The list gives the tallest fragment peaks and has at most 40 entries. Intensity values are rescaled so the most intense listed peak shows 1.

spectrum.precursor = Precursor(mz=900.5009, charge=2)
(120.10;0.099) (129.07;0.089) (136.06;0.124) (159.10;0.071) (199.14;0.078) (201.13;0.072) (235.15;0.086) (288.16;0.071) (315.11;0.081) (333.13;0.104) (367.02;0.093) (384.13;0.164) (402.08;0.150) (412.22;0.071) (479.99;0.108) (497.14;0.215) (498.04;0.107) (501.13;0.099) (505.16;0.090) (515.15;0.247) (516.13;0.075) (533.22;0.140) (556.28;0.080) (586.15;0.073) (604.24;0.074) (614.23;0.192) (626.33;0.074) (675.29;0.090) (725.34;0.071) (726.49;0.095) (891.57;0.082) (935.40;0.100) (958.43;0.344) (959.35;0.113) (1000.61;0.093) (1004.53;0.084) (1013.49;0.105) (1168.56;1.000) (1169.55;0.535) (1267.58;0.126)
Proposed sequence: SMGGSIVPLPSVQTLVSK
Match confidence: strong
Mods: none | Bonds covered: 5 of 17 | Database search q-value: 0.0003 | Order not shown by the fragments: S1-I6, P8-L9, P10-V12, Q13-L15, V16-K18
Fragment matches: [(129.07, "y1-18"), (201.13, "b2-18"), (315.11, "y3-18 or b4-18"), (333.13, "y3"), (402.08, "b5-18"), (479.99, "y9(2+)"), (505.16, "a6"), (515.15, "b6-18"), (533.22, "b6"), (604.24, "a7"), (614.23, "b7-18"), (675.29, "y6"), (725.34, "y14-18(2+)"), (891.57, "parent-18(2+)"), (958.43, "y9"), (959.35, "y9 13C"), (1168.56, "y11"), (1169.55, "y11 13C"), (1267.58, "y12")]

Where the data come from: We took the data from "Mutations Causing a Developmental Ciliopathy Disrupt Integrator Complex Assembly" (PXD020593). The study covers Drosophila melanogaster and Homo sapiens. Conditions of this sample: strain: S2. Protease: trypsin. The instrument was Orbitrap Fusion. Fragments were measured at unit resolution, so match them within 0.5 m/z.